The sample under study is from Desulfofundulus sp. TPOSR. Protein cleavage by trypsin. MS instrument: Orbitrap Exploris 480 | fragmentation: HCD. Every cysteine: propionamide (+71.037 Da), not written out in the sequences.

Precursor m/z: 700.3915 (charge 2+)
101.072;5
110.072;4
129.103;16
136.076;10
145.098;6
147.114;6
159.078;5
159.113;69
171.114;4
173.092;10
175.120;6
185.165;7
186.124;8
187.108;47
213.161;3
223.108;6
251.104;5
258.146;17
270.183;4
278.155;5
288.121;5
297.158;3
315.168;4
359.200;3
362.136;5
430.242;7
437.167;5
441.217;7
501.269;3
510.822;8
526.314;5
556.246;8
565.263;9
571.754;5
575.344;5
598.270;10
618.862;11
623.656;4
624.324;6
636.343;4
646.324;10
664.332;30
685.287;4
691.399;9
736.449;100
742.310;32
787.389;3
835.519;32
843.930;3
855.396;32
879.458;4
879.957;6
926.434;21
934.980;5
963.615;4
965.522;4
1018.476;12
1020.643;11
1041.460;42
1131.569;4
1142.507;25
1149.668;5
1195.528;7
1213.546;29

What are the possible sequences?
YSEGKVPLHTLR - 99%

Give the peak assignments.
736.449 = y6+, 835.519 = y7+, 664.332 = b6+, 618.862 = y11++, 1020.643 = y9+, 136.076 = Imm-Y, 646.324 = b6-H2O+, 565.263 = b5+, 510.822 = y9++, 175.120 = y1+, 223.108 = a2+, 1149.668 = y10+, 437.167 = b4+, 362.136 = b3-H2O+, 575.344 = y10++, 526.314 = y4+, 251.104 = b2+, 963.615 = y8+, 315.168 = internal-EGK, 110.072 = Imm-H, 297.158 = internal-EGK-H2O

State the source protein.
Small ribosomal subunit protein uS3 (rpsC, A0A6N7ILR6, Desulfofundulus thermobenzoicus), residues 168 to 179; it is shared, with other genes numbering 1.

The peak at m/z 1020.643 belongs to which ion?
You are looking at y9+ at m/z 1020.643, which corresponds to the last 9 residues (GKVPLHTLR), charge 1+.

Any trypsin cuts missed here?
The peptide has 1, after K5.